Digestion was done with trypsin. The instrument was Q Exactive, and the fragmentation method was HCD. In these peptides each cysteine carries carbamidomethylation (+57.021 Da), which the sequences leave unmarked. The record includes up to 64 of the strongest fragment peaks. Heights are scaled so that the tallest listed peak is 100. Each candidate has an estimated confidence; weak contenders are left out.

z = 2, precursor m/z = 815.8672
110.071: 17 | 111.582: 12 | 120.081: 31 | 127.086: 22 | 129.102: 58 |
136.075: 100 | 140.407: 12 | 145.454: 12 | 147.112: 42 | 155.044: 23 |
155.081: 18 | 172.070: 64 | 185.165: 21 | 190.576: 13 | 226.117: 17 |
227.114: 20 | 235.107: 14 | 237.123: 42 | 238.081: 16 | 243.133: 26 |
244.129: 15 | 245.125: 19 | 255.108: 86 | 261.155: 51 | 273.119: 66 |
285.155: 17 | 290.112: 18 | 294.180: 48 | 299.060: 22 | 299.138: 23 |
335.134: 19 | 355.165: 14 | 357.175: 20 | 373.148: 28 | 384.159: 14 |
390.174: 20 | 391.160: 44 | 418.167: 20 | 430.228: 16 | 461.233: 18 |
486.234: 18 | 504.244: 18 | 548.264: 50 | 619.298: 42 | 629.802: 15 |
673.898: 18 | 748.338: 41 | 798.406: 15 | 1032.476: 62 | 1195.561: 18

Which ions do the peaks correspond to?
  147.112 y1 +K
  261.155 y2 +N
  461.233 y4 +AE
  548.264 y5 +S
  619.298 y6 +A
  748.338 y7 +E
  1032.476 y10 +GNI
  1195.561 y11 +Y
  172.070 b2 +GN
  273.119 b3 +T
  129.102 y1-H2O
  244.129 y2-NH3
  155.044 b2-NH3
  255.108 b3-H2O
  418.167 b4-H2O
  245.125 a3
  243.133 int. IE
  285.155 int. GNI
  335.134 int. YGN
  357.175 int. NIE
  136.075 imm(Y)

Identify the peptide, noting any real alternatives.
- GNTYYGNIEASAENK (99%)

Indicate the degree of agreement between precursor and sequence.
The mass error is -4.4 ppm, as the calculated m/z is 815.8708.

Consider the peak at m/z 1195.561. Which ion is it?
m/z 1195.561 is identified as y11, representing the last 11 residues (YGNIEASAENK), charge 1+.